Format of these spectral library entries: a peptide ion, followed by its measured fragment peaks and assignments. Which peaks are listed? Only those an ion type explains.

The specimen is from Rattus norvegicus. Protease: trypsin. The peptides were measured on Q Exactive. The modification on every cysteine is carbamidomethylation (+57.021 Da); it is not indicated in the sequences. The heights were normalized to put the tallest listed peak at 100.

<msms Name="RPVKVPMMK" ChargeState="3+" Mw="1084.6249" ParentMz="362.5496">
<mz>84.081 129.102 253.628 278.152 282.190 290.698 353.232 463.318 481.325 506.240</mz>
<intensity>23 73 16 52 18 23 17 13 100 54</intensity>
<ann>"imm K-NH3" "y1-H2O" "y4++" "y2" "b5-NH3++" "b5++" "b3" "b4-H2O" "b4" "y4"</ann>
</msms>
Probability correct: 0.98